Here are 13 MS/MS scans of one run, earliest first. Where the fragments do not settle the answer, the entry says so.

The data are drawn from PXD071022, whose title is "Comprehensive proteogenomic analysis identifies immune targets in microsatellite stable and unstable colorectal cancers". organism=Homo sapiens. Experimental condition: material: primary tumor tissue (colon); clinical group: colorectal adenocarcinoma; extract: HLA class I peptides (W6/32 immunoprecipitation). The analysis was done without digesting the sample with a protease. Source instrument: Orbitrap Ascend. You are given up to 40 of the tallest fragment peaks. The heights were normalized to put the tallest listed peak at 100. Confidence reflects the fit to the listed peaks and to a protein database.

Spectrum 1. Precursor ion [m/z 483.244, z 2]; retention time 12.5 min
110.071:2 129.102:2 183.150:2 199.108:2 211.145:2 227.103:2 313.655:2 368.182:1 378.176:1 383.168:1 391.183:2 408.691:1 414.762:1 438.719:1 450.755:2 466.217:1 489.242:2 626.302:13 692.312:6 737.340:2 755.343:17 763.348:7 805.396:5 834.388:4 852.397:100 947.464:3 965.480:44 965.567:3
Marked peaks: 852.397 = y8, 965.480 = prec, 755.343 = y7, 626.302 = y6, 692.312 = internal PEHRGD, 805.396 = b7, 834.388 = y8-H2O, 199.108 = internal PE-CO, 313.655 = y6++, 110.071 = H immonium, 489.242 = y5, 227.103 = internal PE, 211.145 = b2, 183.150 = a2, 737.340 = y7-H2O, 466.217 = internal HRGD, 438.719 = b8++, 378.176 = y7++
Best hit: LPEHRGDAA - high
Bonds covered: 6 of 8
Residues the ladder does not order: R5-D7

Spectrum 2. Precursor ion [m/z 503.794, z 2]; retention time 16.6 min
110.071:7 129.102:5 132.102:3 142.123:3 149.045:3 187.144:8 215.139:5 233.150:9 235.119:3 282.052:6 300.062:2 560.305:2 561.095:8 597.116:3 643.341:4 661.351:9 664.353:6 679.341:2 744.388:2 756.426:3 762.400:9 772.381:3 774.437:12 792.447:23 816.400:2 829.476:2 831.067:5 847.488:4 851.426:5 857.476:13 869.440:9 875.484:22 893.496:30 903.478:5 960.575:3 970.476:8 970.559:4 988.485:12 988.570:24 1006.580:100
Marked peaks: 1006.580 = prec, 893.496 = y8, 792.447 = y7, 875.484 = b8, 857.476 = b8-H2O, 774.437 = b7, 233.150 = y2, 187.144 = a2, 664.353 = y6, 215.139 = b2, 847.488 = a8, 756.426 = b7-H2O, 132.102 = y1
Best hit: LTKKSSETL - high
Bonds covered: 5 of 8
Residues the ladder does not order: K4-E7
Apparently also in the isolation window: HPETLTHTA, 2+, precursor 503.75. Ions: 235.119 = b2, 643.341 = y6, 679.341 = b6, 772.381 = y7, 816.400 = b7, 869.440 = y8

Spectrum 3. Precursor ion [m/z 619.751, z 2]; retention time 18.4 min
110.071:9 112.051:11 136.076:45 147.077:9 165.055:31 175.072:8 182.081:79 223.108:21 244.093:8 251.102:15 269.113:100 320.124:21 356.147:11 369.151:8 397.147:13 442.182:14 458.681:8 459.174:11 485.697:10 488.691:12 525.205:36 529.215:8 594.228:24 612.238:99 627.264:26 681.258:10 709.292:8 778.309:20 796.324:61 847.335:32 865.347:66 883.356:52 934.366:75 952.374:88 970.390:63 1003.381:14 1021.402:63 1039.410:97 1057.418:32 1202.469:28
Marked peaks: 269.113 = y2, 612.238 = b6, 1039.410 = b11-H2O, 952.374 = b10-H2O, 182.081 = y1, 865.347 = b9-H2O, 970.390 = b10, 796.324 = b8, 883.356 = b9, 136.076 = Y immonium, 525.205 = b5, 1057.418 = b11, 627.264 = y6, 594.228 = b6-H2O, 778.309 = b8-H2O, 251.102 = y2-H2O, 442.182 = b9++, 397.147 = b4, 356.147 = y3, 485.697 = b10++, 110.071 = H immonium, 147.077 = internal SS-CO, 529.215 = b11++, 175.072 = internal SS, 369.151 = a4, 709.292 = b7
Best hit: GSDHQSPSSSSY - high
Bonds covered: 8 of 11
Residues the ladder does not order: G1-H4

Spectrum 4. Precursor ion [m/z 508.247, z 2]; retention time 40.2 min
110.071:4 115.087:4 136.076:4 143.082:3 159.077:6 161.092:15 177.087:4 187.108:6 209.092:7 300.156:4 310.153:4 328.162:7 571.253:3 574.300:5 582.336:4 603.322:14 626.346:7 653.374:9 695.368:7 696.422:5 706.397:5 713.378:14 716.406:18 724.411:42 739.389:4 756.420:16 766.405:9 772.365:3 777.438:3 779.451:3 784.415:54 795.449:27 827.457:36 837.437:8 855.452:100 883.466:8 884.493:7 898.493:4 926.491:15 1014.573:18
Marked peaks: 328.162 = y3, 209.092 = b2-H2O, 574.300 = y5, 300.156 = a3, 310.153 = y3-H2O, 110.071 = H immonium, 571.253 = b5-H2O, 772.365 = y7-NH3
Best hit: EPTNFVHTA - fairly high
Bonds covered: 2 of 8
Residues the ladder does not order: E1-N4, F5-V6, H7-A9

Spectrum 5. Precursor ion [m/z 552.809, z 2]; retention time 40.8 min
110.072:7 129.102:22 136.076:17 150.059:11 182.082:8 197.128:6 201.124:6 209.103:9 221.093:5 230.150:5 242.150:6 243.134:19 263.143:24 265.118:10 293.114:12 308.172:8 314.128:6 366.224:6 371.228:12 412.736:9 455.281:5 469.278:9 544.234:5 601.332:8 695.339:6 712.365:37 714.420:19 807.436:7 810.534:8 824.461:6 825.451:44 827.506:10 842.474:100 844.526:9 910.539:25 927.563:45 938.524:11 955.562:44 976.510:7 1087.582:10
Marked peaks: 842.474 = b7, 927.563 = a8, 955.562 = b8, 825.451 = b7-NH3, 263.143 = y2, 714.420 = b6, 938.524 = b8-NH3, 150.059 = y1, 469.278 = b4-NH3, 412.736 = b7-H2O++, 601.332 = b5, 976.510 = y8, 242.150 = internal IQ, 824.461 = b7-H2O, 230.150 = b2
Best hit: KTKQDIQIM - high
Bonds covered: 6 of 8
Residues the ladder does not order: K3-D5

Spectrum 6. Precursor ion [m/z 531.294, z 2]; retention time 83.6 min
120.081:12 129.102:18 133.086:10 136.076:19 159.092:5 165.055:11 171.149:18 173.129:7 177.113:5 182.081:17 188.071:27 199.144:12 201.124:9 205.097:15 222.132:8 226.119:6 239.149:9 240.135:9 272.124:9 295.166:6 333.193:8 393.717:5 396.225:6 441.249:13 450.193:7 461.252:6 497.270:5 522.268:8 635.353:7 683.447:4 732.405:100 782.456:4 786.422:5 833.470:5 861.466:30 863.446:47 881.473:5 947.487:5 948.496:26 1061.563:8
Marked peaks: 861.466 = y7, 948.496 = y8, 205.097 = y1, 120.081 = F immonium, 240.135 = b3-H2O, 201.124 = b2, 333.193 = y2, 173.129 = a2, 461.252 = y3, 159.092 = W immonium
Best hit: LSGPFVQKW - high
Bonds covered: 5 of 8
Residues the ladder does not order: G3-V6

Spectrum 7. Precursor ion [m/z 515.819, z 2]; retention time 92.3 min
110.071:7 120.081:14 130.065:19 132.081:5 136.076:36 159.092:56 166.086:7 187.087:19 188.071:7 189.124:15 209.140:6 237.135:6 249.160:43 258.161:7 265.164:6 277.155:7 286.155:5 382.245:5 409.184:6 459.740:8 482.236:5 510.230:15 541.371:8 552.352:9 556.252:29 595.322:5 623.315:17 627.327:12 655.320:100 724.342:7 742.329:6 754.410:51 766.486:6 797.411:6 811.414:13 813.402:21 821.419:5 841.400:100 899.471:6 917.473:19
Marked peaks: 120.081 = F immonium, 541.371 = b5, 166.086 = y1, 766.486 = b7
Best hit: KSVILPQVF - fairly high
Bonds covered: 3 of 8
Residues the ladder does not order: K1-L5, P6-Q7

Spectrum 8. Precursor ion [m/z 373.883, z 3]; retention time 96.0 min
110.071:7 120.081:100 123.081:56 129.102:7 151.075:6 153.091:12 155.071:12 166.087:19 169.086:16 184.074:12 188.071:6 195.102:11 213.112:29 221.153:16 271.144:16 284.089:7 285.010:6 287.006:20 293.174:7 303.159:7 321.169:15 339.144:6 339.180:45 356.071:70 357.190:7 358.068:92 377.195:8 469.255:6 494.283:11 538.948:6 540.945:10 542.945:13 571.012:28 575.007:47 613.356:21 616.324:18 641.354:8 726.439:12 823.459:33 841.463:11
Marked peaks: 120.081 = F immonium, 823.459 = b7-H2O, 613.356 = a5, 166.087 = y1, 494.283 = b4, 841.463 = b7, 641.354 = b5, 110.071 = H immonium
Best hit: LSRHFLSIF - high
Bonds covered: 4 of 8
Residues the ladder does not order: L1-H4, L6-S7

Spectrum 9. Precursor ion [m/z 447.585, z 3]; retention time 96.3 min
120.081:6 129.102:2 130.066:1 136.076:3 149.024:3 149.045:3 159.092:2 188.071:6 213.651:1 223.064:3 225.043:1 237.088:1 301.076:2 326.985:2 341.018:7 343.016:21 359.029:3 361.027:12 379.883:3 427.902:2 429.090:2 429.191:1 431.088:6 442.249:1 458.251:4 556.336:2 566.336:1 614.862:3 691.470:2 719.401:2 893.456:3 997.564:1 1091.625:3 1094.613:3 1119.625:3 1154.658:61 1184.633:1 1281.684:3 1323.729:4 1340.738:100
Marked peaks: 1340.738 = prec, 120.081 = F immonium, 458.251 = y3, 136.076 = Y immonium, 1119.625 = b8-NH3, 556.336 = b4-NH3, 719.401 = b5-NH3, 159.092 = W immonium, 213.651 = b3++, 1184.633 = y8, 442.249 = b6++
Best hit: RIRFYFPRW - fairly high
Bonds covered: 3 of 8
Residues the ladder does not order: I2-R3, F4-F6, P7-W9

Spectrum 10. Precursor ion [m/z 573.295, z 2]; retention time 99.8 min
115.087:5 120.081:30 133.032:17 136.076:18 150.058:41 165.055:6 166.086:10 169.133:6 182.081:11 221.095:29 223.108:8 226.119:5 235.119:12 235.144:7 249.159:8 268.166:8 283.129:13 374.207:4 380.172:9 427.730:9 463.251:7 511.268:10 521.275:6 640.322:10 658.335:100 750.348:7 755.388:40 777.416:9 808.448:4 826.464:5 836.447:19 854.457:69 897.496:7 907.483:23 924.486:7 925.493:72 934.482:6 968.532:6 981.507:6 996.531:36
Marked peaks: 658.335 = b5, 925.493 = b8, 854.457 = b7, 150.058 = y1, 755.388 = b6, 996.531 = b9, 120.081 = F immonium, 221.095 = y2, 907.483 = b8-H2O, 836.447 = b7-H2O, 136.076 = Y immonium, 235.119 = b2, 511.268 = b4, 640.322 = b5-H2O, 380.172 = b3-H2O, 427.730 = b7++, 268.166 = internal PVA, 897.496 = a8, 463.251 = b8++, 968.532 = a9, 521.275 = internal PYLF, 826.464 = a7, 374.207 = internal PYL
Best hit: HPYLFPVAAM - high
Bonds covered: 7 of 9
Residues the ladder does not order: H1-P2, Y3-L4

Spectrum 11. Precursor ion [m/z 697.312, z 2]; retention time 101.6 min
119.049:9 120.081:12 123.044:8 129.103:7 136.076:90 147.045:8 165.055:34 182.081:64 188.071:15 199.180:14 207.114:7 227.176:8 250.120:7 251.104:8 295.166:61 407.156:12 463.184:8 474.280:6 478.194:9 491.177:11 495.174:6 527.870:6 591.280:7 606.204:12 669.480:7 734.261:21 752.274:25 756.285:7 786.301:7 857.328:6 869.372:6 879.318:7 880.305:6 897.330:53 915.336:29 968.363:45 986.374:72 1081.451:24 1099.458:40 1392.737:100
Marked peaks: 136.076 = Y immonium, 986.374 = b8, 182.081 = y1, 295.166 = y2, 897.330 = b7-H2O, 968.363 = b8-H2O, 1099.458 = b9, 915.336 = b7, 752.274 = b6, 1081.451 = b9-H2O, 734.261 = b6-H2O, 199.180 = internal LL-CO, 407.156 = internal YDQ, 606.204 = b5-H2O, 491.177 = b4-H2O, 478.194 = internal DQYA, 227.176 = internal LL, 495.174 = internal TDYD
Best hit: ETDYDQYALLY - high
Bonds covered: 5 of 10
Residues the ladder does not order: E1-Q6

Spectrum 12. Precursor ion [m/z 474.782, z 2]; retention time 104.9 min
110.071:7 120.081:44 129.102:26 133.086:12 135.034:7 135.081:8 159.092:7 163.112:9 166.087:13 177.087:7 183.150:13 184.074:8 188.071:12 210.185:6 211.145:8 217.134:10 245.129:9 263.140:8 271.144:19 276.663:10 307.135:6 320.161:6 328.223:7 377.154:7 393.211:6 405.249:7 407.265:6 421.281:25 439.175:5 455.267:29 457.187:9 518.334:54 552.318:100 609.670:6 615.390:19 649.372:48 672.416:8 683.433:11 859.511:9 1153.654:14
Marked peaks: 552.318 = b5, 649.372 = b6, 120.081 = F immonium, 455.267 = b4, 183.150 = internal PL-CO, 217.134 = a2, 245.129 = b2, 859.511 = b8, 211.145 = internal PL, 405.249 = internal PLPP
Best hit: FPLPPPPLA - low / LPLPPPPFA - very low
More than one sequence is compatible with the scan.

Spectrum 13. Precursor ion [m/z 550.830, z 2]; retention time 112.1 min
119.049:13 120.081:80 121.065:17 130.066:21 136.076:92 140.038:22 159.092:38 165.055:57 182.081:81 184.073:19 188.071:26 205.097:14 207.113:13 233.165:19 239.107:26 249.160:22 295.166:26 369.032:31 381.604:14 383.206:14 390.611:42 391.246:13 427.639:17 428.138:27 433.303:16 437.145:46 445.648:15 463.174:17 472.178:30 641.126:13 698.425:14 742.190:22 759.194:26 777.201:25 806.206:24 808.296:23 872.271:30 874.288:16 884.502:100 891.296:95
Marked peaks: 884.502 = b7, 136.076 = Y immonium, 159.092 = W immonium, 698.425 = b6
Best hit: YPKLPVWVV - medium